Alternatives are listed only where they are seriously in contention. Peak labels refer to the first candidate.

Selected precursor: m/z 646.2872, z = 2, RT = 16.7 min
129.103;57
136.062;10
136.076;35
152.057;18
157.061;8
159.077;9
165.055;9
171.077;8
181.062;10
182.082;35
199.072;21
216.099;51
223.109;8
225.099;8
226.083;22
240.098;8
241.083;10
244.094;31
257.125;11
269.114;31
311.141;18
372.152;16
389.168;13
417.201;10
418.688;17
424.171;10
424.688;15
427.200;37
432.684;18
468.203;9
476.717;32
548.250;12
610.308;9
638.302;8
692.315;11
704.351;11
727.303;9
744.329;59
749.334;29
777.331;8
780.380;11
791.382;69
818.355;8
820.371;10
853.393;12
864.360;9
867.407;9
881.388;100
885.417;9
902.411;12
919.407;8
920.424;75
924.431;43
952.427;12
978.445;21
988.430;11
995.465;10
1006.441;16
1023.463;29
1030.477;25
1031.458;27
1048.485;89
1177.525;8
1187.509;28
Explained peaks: 881.388 is b7+, 1048.485 is y9+, 920.424 is y8+, 791.382 is y7+, 744.329 is b6+, 216.099 is a2+, 924.431 is a8+, 136.076 is imm. Y, 182.082 is y1+, 476.717 is b8++, 244.094 is b2+, 269.114 is y2+, 1023.463 is b9+, 1031.458 is y9-NH3+, 1030.477 is y9-H2O+, 226.083 is b2-H2O+, 432.684 is b7-NH3++, 1006.441 is b9-NH3+, 372.152 is b3+, 548.250 is y5+, 853.393 is a7+, 952.427 is b8+, 902.411 is y8-H2O+, 704.351 is y6+, 995.465 is a9+, 159.077 is int(AS), 468.203 is b8-NH3++, 727.303 is b6-NH3+, 864.360 is b7-NH3+, 1177.525 is y10+
Assignment: NEQESRHAASY
P(correct): 0.99
Elemental formula: C52H78N18O21
Precursor mass error: +0.7 ppm
Explained intensity: 65%
Bond coverage: 10 of 10
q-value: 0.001
Protein's organism: Homo sapiens
Precursor neutral mass: 1290.560 Da
Residues the ladder does not order: none

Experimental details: Organism of origin: Homo sapiens. A protease was not used on the sample before the peptides were measured. The peptides were measured on orbitrap.